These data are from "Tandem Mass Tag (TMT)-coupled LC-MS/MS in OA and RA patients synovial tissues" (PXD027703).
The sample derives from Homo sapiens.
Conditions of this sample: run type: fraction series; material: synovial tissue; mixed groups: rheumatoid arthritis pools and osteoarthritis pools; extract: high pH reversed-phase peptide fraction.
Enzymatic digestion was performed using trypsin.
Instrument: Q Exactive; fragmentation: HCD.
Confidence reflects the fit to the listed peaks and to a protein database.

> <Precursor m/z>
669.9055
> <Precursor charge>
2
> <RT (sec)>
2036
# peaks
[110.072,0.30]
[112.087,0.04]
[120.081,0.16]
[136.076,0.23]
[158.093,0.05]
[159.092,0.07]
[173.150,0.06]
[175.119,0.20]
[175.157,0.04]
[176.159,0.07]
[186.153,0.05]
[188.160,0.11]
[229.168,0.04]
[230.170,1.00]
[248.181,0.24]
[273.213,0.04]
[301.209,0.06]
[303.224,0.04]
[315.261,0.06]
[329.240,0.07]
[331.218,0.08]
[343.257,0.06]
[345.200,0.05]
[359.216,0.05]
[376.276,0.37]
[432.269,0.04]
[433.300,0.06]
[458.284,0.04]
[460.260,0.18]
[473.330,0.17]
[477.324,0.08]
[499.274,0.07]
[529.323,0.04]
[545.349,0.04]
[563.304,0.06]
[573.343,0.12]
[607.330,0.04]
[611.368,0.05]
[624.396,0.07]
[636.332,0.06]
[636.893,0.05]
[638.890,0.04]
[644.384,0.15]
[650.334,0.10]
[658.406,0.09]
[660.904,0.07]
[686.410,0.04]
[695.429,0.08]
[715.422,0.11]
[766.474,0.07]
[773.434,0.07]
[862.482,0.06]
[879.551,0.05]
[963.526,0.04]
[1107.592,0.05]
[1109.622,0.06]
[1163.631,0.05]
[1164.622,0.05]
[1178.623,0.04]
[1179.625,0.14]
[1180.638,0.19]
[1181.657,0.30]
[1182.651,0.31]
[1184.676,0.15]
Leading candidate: (tmt)-TELAAFTK(tmt)
Est. probability: 99%
Other possibilities: none
Modifications: a TMT 6/10/11-plex tag on the N-terminus and a TMT 6/10/11-plex tag on K8; Elemental formula: C56[13C]8H105N11[15N]2O17; Calculated mass: 1337.7960 Da; Precursor mass error: +0.3 ppm; Matched intensity: 40%; Backbone bonds with an ion: 7 of 7; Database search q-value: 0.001; From protein: Protein S100-A11 (S100A11, P31949); Protein positions: 45-52; Taxon: Homo sapiens; Residues whose order the peaks leave open: none
Fragment matches:
m/z 120.081: imm. F
m/z 230.170: cleaved tag
m/z 303.224: a1+
m/z 331.218: b1+
m/z 376.276: y1+
m/z 432.269: a2+
m/z 460.260: b2+
m/z 477.324: y2+
m/z 545.349: a3+
m/z 573.343: b3+
m/z 624.396: y3+
m/z 644.384: b4+
m/z 660.904: precursor-H2O++
m/z 695.429: y4+
m/z 715.422: b5+
m/z 766.474: y5+
m/z 862.482: b6+
m/z 879.551: y6+
m/z 963.526: b7+